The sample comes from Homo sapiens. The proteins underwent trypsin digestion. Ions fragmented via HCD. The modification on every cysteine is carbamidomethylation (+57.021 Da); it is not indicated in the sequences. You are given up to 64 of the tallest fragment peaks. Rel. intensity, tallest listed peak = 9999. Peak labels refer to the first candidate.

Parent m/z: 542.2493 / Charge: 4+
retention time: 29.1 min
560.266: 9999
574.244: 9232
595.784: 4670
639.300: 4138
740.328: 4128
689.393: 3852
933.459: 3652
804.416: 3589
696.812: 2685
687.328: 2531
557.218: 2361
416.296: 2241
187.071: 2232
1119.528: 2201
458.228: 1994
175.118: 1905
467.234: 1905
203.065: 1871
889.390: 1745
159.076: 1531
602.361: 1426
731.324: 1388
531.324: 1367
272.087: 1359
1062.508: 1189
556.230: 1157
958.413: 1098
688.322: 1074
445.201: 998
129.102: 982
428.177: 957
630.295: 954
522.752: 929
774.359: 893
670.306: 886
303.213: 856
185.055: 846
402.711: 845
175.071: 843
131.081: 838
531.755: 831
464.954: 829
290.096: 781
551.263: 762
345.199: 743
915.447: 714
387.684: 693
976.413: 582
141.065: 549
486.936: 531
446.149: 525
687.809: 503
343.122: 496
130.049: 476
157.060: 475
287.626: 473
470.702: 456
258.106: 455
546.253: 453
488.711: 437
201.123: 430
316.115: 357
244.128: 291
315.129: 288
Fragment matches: 175.118: y1 +R, 303.213: y2 +K, 416.296: y3 +L, 531.324: y4 +D, 602.361: y5 +A, 689.393: y6 +S, 345.199: y6^2, 804.416: y7 +D, 402.711: y7^2, 933.459: y8 +E, 467.234: y8^2, 1062.508: y9 +E, 531.755: y9^2, 1119.528: y10 +G, 560.266: y10^2, 595.784: y11^2 +A, 639.300: y12^2 +S, 696.812: y13^2 +D, 740.328: y14^2 +S, 244.128: b2 +KD, 445.201: b4 +SN, 574.244: b5 +E, 287.626: b5^2, 687.328: b6 +L, 774.359: b7 +S, 387.684: b7^2, 889.390: b8 +D, 976.413: b9 +S, 488.711: b9^2, 915.447: y8-18, 458.228: y8-18^2, 522.752: y9-18^2, 551.263: y10-18^2, 630.295: y12-18^2, 687.809: y13-18^2, 731.324: y14-18^2, 428.177: b4-17, 556.230: b5-18, 557.218: b5-17, 670.306: b6-17, 958.413: b9-18, 546.253: a5, 131.081: int. SA-28, 141.065: int. SA-18, 159.076: int. SA, 175.071: int. DS-28, 185.055: int. DS-18, 187.071: int. GE, 201.123: int. LS, 203.065: int. DS, 258.106: int. AGE, 272.087: int. SDS-18, 290.096: int. SDS, 316.115: int. GEE, 446.149: int. DSNE
Suggested sequence: KDSNELSDSAGEEDSADLKR (near certain)
Mods: none; Calculated monoisotopic mass: 2164.9720 Da; Mass error: -1.8 ppm; Explained intensity: 95%; Bonds covered: 17 of 19; Protein match: ATPase MORC2 (MORC2, Q9Y6X9); Order not fixed by the main ion series: K1-D2, S3-N4